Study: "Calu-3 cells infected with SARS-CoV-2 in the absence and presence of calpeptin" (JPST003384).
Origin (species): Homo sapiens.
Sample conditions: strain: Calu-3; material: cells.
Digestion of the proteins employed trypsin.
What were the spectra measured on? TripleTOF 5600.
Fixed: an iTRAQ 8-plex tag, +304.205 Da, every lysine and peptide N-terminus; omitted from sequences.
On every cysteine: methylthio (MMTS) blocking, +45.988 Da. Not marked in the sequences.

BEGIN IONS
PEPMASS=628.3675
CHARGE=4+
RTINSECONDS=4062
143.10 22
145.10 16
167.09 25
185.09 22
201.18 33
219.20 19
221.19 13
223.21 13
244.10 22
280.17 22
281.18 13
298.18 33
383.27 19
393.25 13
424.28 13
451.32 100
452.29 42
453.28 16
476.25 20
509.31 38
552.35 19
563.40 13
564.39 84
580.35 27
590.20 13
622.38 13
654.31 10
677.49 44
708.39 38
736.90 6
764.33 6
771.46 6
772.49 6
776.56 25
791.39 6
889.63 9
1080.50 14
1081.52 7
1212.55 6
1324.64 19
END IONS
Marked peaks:
* 451.32 = y(1)+ +K
* 564.39 = y(2)+ +L
* 677.49 = y(3)+ +L
* 776.56 = y(4)+ +V
* 889.63 = y(5)+ +L
* 509.31 = b(2)+ +FG
* 580.35 = b(3)+ +A
* 708.39 = b(4)+ +Q
* 1324.64 = b(9)+
* 424.28 = a(1)+
* 552.35 = a(3)+
* 280.17 = internal LPS-H2O
* 298.18 = internal LPS
Possible sequences:
  FGAQNEEMLPSILVLLK, high
Modified residues: only the fixed ones
Monoisotopic mass: 2509.4439 Da
Precursor mass error: -1.2 ppm
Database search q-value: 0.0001
Taxon: Homo sapiens